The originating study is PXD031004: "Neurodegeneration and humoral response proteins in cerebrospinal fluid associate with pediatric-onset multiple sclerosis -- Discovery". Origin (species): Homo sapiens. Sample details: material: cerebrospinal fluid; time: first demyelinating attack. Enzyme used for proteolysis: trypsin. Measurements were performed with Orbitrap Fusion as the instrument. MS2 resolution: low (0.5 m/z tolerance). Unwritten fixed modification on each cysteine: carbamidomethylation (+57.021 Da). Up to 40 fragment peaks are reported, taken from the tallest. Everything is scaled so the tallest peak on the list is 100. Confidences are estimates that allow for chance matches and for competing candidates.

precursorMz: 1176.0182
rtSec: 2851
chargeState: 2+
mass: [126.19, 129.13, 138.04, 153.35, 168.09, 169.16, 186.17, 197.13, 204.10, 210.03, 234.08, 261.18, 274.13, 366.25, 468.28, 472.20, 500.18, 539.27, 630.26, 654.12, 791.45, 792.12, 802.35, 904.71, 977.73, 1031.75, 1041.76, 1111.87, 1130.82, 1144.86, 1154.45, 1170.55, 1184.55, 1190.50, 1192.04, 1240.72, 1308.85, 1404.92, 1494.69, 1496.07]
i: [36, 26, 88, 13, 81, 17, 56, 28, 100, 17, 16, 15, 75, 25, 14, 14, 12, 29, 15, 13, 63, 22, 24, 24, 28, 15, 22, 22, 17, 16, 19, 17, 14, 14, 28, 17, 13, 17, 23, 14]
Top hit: HSSGGGGGGAGGGGGSM(ox)GGGGSGFISGRR (confidence 60%); or other (confidence 40%)
Observed mass: 2350.022 Da
Fragment ions: 197.13 -> a2 | 654.12 -> b9 | 1494.69 -> y17-H2O